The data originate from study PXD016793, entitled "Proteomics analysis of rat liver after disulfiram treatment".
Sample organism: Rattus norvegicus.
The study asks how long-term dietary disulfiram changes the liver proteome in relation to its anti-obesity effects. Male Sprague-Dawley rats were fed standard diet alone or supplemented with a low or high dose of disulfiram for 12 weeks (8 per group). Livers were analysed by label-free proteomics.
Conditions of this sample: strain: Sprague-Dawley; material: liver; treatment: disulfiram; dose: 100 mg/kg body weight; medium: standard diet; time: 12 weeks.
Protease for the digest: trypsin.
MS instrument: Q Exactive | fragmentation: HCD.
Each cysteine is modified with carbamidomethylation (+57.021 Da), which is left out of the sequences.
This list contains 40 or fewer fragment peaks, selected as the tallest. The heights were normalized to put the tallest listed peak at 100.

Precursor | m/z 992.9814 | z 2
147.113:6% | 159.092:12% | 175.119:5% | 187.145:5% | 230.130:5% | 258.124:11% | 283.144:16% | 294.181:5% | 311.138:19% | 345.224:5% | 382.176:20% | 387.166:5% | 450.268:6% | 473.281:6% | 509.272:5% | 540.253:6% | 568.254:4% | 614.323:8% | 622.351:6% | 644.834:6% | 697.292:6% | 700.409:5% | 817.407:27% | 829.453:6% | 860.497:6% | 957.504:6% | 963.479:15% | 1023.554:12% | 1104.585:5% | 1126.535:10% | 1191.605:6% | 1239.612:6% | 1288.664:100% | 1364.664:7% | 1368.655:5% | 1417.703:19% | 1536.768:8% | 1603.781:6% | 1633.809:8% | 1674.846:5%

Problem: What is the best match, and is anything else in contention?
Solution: YFAWEPSFQEQVQGIR
Reliability: 0.99

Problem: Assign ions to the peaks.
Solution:
  175.12 y(1)
  345.22 y(3)
  473.28 y(4)
  700.41 y(6)
  829.45 y(7)
  957.50 y(8)
  1104.59 y(9)
  1191.61 y(10)
  1288.66 y(11)
  644.83 y(11)^2
  1417.70 y(12)
  1603.78 y(13)
  311.14 b(2)
  382.18 b(3)
  568.25 b(4)
  697.29 b(5)
  283.14 a(2)
  230.13 internal AW-CO
  258.12 internal AW
  387.17 internal AWE
  159.09 W immonium

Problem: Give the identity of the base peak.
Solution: m/z 1288.664 = y(11); the last 11 residues (PSFQEQVQGIR), charge 1+.